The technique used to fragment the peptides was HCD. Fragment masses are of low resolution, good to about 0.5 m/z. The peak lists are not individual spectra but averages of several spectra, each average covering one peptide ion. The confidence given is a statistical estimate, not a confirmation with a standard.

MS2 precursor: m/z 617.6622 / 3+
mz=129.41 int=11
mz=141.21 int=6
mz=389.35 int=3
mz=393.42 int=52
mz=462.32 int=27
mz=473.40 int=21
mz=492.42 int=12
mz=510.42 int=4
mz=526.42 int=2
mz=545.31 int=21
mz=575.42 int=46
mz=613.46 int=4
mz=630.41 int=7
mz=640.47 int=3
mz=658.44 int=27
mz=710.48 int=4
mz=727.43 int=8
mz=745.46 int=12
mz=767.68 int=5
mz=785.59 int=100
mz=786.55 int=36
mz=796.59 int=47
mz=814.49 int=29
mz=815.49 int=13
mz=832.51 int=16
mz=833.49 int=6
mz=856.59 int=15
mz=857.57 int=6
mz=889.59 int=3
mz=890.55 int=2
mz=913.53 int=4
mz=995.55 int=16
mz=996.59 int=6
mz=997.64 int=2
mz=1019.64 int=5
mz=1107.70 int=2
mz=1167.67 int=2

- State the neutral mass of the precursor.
  With 1.00728 as the proton mass, (m/z − 1.00728) × 3 = 1849.965 Da.

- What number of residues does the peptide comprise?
  It contains 16 residues.

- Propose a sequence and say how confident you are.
  IHFM(+15.99)LSSYAPIISVEK
Estimated confidence: 0.99

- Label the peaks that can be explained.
  y4 462.32
y5 575.42
y7 785.59
y7^2 393.42
y8 856.59
y9 1019.64
y9^2 510.42
b4 545.31
b5 658.44
b6 745.46
b7 832.51
b8 995.55
y7-18 767.68
b5-18 640.47
b7-18 814.49
y13^2 or b6-18 727.43
y7 iso1 786.55
b7-18 iso1 815.49
b7 iso1 833.49
y8 iso1 857.57
b8 iso1 996.59